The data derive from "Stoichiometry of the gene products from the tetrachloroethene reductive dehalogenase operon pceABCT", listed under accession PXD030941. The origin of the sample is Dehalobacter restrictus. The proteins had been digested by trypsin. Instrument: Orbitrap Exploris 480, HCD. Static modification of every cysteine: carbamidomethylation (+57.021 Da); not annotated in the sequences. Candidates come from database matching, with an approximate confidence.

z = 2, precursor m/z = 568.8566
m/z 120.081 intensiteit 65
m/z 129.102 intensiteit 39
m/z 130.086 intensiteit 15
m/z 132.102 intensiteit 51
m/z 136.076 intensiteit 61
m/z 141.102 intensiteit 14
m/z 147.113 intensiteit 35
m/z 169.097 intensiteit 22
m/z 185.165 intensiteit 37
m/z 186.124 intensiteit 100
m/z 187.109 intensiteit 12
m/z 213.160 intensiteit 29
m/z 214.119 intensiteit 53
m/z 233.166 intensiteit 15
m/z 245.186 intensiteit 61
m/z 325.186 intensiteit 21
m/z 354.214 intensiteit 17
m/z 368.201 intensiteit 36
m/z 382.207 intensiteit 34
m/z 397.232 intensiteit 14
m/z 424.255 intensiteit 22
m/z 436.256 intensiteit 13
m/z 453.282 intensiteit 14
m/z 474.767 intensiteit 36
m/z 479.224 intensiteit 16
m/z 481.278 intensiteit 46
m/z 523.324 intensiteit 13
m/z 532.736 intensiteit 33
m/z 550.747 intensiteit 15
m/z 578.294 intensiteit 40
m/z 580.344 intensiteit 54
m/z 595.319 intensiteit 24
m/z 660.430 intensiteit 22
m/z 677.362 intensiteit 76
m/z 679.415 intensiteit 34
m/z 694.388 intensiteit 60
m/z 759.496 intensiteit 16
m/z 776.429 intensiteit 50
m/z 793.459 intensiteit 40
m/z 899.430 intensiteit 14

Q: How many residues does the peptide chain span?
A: A total of 12 residues.

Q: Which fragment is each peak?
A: 132.102 (y1 +I), 245.186 (y2 +I), 214.119 (b2 +NV), 595.319 (b7), 694.388 (b8 +V), 793.459 (b9 +V), 479.224 (b6-NH3), 578.294 (b7-NH3), 677.362 (b8-NH3), 776.429 (b9-NH3), 186.124 (a2), 141.102 (int(PA-CO)), 169.097 (int(PA)), 185.165 (int(VI-CO)), 213.160 (int(VI)), 325.186 (int(VGPA)), 424.255 (int(PAGVV)), 523.324 (int(PAGVVV))

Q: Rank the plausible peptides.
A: NVGPAGVVVVII, 99%